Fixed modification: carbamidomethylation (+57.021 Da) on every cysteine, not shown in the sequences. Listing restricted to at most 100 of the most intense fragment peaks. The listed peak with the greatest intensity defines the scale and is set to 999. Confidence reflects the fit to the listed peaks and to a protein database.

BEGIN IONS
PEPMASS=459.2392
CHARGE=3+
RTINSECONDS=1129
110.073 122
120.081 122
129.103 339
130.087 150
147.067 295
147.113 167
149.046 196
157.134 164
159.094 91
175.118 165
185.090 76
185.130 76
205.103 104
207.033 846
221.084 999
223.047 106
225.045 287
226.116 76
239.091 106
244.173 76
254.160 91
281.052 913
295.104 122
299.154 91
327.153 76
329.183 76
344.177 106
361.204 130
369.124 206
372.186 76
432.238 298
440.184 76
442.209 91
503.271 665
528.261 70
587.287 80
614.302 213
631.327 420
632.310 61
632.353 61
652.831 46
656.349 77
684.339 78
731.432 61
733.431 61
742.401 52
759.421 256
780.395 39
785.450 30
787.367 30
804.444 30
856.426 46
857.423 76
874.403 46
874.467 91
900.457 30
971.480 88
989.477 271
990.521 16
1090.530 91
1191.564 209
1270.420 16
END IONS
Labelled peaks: 157.134 a2 | 159.094 W immonium | 175.118 y1 | 185.130 b2 | 344.177 y2-NH3 | 361.204 y2 | 372.186 int(DKQ) | 432.238 y3 | 503.271 y4 | 587.287 y10-H2O^2 | 614.302 y5-NH3 | 631.327 y5 | 652.831 y11^2 | 742.401 y6-NH3 | 759.421 y6 | 856.426 y7-H2O | 857.423 y7-NH3 | 874.467 y7 | 971.480 y8-H2O | 989.477 y8 | 1090.530 y9 | 1191.564 y10
Candidate peptides:
* ALTTDDKQAAWR | almost certain, 99%
PTMs: none | Matched intensity: 36% | Backbone bonds with an ion: 11 of 11 | Residues whose order the peaks leave open: none

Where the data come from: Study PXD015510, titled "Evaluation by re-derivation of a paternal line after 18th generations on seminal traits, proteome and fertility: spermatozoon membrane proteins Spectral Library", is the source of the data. The specimen is from Oryctolagus cuniculus cuniculus. The sample: strain: paternal line R; material: spermatozoa. Peptides were generated by digestion with trypsin. MS instrument: TripleTOF 5600.